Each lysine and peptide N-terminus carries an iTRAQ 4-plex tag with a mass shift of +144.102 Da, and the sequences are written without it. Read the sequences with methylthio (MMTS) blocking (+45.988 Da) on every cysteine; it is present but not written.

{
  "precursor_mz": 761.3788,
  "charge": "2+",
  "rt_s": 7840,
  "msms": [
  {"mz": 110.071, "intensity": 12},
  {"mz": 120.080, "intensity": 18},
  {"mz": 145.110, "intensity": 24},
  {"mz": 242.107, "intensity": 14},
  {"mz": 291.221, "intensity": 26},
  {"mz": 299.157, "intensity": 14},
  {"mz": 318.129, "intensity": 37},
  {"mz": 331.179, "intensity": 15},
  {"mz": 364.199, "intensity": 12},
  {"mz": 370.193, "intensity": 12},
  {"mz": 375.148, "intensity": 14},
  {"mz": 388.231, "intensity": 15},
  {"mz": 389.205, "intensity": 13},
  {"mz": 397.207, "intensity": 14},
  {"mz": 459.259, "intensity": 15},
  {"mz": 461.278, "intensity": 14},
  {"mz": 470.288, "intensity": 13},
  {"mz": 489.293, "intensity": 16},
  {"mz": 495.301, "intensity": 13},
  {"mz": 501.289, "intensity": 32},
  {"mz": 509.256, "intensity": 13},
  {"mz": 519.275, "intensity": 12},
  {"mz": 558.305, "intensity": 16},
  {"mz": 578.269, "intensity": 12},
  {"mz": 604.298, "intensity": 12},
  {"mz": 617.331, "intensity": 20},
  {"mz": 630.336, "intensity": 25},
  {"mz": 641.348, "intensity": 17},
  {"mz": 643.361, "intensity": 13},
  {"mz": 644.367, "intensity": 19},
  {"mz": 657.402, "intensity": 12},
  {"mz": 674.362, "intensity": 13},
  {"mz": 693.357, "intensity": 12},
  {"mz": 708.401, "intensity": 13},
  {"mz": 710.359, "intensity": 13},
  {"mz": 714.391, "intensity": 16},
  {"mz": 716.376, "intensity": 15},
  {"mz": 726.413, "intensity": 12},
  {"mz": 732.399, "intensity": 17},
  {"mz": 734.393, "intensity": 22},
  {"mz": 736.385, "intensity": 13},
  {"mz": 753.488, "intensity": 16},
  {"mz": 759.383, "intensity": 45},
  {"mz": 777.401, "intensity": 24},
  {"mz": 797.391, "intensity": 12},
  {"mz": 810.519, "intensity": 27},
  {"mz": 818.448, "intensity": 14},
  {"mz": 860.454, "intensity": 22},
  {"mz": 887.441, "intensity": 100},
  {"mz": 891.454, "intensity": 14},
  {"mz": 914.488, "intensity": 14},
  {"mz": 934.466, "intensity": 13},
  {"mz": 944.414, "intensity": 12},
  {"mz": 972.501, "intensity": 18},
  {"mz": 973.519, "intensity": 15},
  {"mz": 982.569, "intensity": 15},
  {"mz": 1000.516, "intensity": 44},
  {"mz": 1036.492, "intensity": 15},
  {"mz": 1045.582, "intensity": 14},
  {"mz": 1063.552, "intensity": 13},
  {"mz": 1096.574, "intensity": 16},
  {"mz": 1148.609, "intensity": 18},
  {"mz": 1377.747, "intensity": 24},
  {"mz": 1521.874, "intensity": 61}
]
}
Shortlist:
1. WGLEEQIFGPSD [99%]
Mods: only the fixed ones; Chemical formula: C67[13C]3H100N15[15N]O22; Theoretical neutral mass: 1520.7269 Da; Precursor error: +10.6 ppm; Explained intensity: 29%; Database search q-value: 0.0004; Taxon: Acidithiobacillus ferrooxidans; Precursor neutral mass: 1520.743 Da; Order not shown by the fragments: W1-L3, P10-D12
Assigned peaks:
318.129 → y3
375.148 → y4
501.289 → b3
630.336 → b4
759.383 → b5
887.441 → b6
1000.516 → b7
370.193 → b2-H2O
120.080 → Imm-F
145.110 → cleaved tag

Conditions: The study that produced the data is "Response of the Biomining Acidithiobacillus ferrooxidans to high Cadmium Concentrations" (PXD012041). Source organism: Acidithiobacillus ferrooxidans ATCC 53993. Experimental condition: strain: ATCC 53993; material: cells; itraq mix: control (114), adapted to 100 mM CdSO4 (115), 60 min shock in 75 mM CdSO4 (116). Proteolytic enzyme: trypsin. The peptides were measured on TripleTOF 5600.